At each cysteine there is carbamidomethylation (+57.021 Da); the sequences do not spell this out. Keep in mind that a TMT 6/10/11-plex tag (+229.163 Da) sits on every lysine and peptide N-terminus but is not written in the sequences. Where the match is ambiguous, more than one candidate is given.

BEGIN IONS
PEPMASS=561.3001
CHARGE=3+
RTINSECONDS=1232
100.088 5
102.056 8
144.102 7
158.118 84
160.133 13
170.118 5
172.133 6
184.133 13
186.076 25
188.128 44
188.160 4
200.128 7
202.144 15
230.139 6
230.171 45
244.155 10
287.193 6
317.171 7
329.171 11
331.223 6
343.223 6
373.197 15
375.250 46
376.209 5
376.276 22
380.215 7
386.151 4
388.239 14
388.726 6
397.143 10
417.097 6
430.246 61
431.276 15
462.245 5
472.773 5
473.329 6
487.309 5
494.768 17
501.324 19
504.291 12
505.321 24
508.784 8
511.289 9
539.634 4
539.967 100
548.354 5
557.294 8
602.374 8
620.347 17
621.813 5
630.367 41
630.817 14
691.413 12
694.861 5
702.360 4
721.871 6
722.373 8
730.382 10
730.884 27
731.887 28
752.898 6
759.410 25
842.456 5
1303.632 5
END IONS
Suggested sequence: GTLEEM(ox)RDEK (0.99)
Chemical formula: C64[13C]8H122N16[15N]2O25S
Monoisotopic mass: 1680.8758 Da
Mass error: +1.6 ppm
Share of listed intensity explained: 43%
Source protein: Myosin-4 (Myh4, Q5SX39)
Location: 775-784
Specificity: one end was not made by the enzyme
Fragment assignments: 376.28 -> y(1) | 505.32 -> y(2) | 620.35 -> y(3) | 388.73 -> y(4)^2 | 462.25 -> y(5)^2 | 287.19 -> b(1) | 388.24 -> b(2) | 501.32 -> b(3) | 630.37 -> b(4) | 759.41 -> b(5) | 487.31 -> y(2)-18 | 244.16 -> y(2)-18^2 | 380.22 -> y(4)-17^2 | 430.25 -> y(5)-64^2 | 473.33 -> a(3) | 602.37 -> a(4) | 539.97 -> precursor-64^3 | 102.06 -> imm(E) | 230.17 -> whole tag

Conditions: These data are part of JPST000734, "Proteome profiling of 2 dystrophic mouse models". Organism of origin: Mus musculus. The sample: strain: C57BL/6 background; material: tibialis anterior muscle; health: mixed: healthy and Duchenne muscular dystrophy models; time: 16 weeks of age; multiplexed genotypes: wild type, mdx, mdx52 (3 mice each); fraction: IEF fraction 44. Enzyme used for proteolysis: trypsin. Fragment spectra were generated by HCD and measured on Q Exactive.